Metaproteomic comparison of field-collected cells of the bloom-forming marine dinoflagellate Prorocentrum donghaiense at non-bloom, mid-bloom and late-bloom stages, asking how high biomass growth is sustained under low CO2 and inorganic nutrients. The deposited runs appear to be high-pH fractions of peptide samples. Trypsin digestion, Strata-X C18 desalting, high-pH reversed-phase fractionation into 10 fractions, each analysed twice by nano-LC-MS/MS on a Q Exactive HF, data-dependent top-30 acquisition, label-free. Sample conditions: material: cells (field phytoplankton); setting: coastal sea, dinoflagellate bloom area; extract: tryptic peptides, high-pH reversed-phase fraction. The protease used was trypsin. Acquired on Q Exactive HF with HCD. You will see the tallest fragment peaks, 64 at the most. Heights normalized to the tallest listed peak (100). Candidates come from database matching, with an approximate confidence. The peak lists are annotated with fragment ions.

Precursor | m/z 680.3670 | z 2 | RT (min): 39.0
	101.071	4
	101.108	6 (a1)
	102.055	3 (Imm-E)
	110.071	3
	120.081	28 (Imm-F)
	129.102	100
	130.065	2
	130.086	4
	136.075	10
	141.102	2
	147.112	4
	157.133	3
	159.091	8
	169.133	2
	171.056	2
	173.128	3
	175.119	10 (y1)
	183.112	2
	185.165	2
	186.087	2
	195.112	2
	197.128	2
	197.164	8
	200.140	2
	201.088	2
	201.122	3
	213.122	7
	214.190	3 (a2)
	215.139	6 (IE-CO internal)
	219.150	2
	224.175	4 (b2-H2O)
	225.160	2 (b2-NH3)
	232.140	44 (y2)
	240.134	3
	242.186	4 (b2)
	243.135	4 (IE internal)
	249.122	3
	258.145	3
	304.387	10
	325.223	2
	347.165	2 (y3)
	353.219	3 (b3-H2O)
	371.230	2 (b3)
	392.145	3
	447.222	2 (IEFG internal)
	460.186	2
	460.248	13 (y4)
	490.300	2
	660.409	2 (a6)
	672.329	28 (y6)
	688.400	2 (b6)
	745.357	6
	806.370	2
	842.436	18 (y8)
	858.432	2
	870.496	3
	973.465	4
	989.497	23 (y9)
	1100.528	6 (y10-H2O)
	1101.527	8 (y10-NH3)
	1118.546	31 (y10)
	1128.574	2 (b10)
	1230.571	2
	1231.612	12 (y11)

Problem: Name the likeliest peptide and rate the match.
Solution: KIEFGLPDLDGR - 0.99

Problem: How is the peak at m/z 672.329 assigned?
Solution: The ion y6 accounts for m/z 672.329: the last 6 residues (PDLDGR), charge 1+.

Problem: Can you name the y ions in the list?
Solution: y1, y2, y3, y4, y6, y8, y9, y10 and y11.

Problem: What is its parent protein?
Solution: AAA+ ATPase domain-containing protein (PCOR1329_LOCUS42811, A0ABN9TWX9, Prorocentrum cordatum), residues 400 to 411.

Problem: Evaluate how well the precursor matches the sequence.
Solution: The calculated m/z comes out at 680.3670, for an error of 0.0 ppm.